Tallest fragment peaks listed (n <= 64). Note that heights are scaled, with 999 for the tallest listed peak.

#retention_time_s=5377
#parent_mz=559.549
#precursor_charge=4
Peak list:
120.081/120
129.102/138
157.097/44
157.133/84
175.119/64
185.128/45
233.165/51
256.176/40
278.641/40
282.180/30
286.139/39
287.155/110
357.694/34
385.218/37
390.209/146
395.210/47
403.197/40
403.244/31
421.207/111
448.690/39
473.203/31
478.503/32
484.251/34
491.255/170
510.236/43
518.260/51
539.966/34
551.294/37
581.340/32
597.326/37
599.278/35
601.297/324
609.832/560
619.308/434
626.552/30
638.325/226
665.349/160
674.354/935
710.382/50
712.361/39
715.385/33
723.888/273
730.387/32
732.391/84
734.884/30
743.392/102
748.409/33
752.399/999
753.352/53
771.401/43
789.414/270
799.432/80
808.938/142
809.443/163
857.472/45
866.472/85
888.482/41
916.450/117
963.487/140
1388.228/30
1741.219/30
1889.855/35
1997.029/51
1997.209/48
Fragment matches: y1 (175.119) | y3 (390.209) | y4 (491.255) | y5 (638.325) | y6 (753.352) | y8 (963.487) | y10^2+ (609.832) | y11^2+ (674.354) | y12^2+ (723.888) | y13^2+ (752.399) | y14^2+ (808.938) | b3 (421.207) | b4 (518.260) | b5 (619.308) | b6 (732.391) | b7 (789.414) | b7^2+ (395.210) | b8 (888.482) | b14^2+ (799.432) | y9-H2O^2+ (551.294) | y11-H2O^2+ (665.349) | y13-H2O^2+ (743.392) | b3-H2O (403.197) | b5-H2O (601.297) | b6-H2O^2+ (357.694) | b7-H2O (771.401) | internal GV-CO (129.102) | internal GV (157.097) | internal VR (256.176) | internal GVE (286.139) | internal EVR (385.218) | internal PTIGVE (597.326) | immonium F (120.081) | y14^2+ isotope (809.443)
Best candidate: KYEPTIGVEVRPLDFTTNR, 0.99
PTMs: none
Chemical formula: C100H159N27O31
Calculated monoisotopic mass: 2234.1695 Da
Intensity explained: 82%
Backbone bonds with an ion: 13 of 18
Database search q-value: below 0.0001
Protein: GTP-binding nuclear protein (CHLRE_03g191050v5, A8IRX5)
Location: 42-60
Taxon: Chlamydomonas reinhardtii
Measured neutral mass: 2234.167 Da
Order not fixed by the main ion series: K1-E3, V10-R11, P12-L13, T17-N18

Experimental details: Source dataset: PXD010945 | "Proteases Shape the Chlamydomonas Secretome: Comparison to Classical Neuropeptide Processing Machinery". The sample originates from Chlamydomonas reinhardtii. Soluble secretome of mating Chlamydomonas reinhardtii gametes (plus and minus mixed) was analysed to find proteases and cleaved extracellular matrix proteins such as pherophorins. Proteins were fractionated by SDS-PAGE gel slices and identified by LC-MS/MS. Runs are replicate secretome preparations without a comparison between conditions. Sample conditions: material: soluble secretome of mating gametes; extract: SDS-PAGE gel slice, tryptic digest. The digesting enzyme was trypsin. These spectra were measured on Orbitrap Fusion.